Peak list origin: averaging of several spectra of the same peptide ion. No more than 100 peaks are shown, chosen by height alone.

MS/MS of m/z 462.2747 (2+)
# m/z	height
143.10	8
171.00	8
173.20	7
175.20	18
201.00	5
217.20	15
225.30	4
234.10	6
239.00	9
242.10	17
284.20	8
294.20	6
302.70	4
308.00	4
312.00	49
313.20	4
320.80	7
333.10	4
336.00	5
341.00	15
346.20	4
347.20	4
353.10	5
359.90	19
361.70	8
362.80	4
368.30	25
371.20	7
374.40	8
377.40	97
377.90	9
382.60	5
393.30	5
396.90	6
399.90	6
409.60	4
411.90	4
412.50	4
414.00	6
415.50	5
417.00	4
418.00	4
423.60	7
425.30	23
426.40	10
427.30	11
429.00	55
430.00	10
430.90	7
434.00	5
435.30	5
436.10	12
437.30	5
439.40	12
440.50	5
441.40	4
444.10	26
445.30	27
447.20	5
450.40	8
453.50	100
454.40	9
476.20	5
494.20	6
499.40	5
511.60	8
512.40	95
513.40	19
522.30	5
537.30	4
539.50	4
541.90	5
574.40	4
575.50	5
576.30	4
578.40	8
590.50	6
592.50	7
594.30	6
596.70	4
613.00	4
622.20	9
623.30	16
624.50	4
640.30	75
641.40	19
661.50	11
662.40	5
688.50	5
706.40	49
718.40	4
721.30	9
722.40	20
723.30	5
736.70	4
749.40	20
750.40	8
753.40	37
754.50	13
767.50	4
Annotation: 175.20 is y1 +R, 312.00 is y2 +H, 425.30 is y3 +L, 512.40 is y4 +S, 640.30 is y5 +Q, 753.40 is y6 +I, 377.40 is y6(2+), 171.00 is b2 +GI, 284.20 is b3 +I, 499.40 is b5 +QS, 749.40 is b7 +LH, 623.30 is y5-NH3, 594.30 is b6-H2O, 143.10 is a2, 453.50 is parent-H2O(2+), 513.40 is y4 iso1, 641.40 is y5 iso1, 750.40 is b7 iso1, 754.50 is y6 iso1
Matches:
#1 GIIQSLHR (prob. 99%)
Modifications: none; Molecular formula: C40H70N14O11; Matched intensity: 48%; Bonds covered: 6 of 7; Source protein: Intracellular protein transport protein uso1 (uso1, Q09857); Residues: 65-72; Order taken from the database: G1-I2

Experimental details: Sample origin: Schizosaccharomyces pombe. MS/MS fragmentation: CID. MS2 resolution: low (0.5 m/z tolerance).